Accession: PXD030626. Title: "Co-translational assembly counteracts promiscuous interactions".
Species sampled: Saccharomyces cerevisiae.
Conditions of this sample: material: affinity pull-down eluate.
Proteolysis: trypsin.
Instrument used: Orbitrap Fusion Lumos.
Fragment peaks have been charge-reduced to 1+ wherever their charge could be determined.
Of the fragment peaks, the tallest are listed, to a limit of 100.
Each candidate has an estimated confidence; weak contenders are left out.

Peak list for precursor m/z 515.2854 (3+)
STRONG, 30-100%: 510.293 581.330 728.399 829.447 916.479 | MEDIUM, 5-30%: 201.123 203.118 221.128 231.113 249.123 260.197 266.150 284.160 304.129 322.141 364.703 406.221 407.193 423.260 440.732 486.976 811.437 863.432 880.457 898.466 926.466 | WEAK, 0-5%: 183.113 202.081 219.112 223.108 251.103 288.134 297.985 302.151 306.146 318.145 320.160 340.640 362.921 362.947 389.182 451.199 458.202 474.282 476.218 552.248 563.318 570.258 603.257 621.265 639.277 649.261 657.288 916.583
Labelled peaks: int(LS-H2O) at 183.11; int(LS) at 201.12; int(FA) at 219.11; int(TF-CO) at 221.13; int(SY-CO) at 223.11; int(TF-H2O) at 231.11; int(TF) at 249.12; int(SY) at 251.10; y2 at 260.20; int(FAS-H2O) at 288.13; int(TFA-H2O) at 302.15; int(ASY-H2O) at 304.13; int(FAS) at 306.15; int(TFA) at 320.16; int(ASY) at 322.14; y6^2+ at 364.70; y7-H2O^2+ at 406.22; int(STFA) at 407.19; y3 at 423.26; y4 at 510.29; y5-H2O at 563.32; y5 at 581.33; y6 at 728.40; y7-H2O at 811.44; y7 at 829.45; y8-H2O at 898.47; y8 at 916.48
Possible peptides:
1) ESKGLLSTFASYLK: very strong, 99%
Molecular formula: C71H114N16O22; Mass error: +3.2 ppm; Matched intensity: 79%; Bond coverage: 7 of 13; Observed mass: 1542.834 Da; Order not shown by the fragments: E1-L6, L13-K14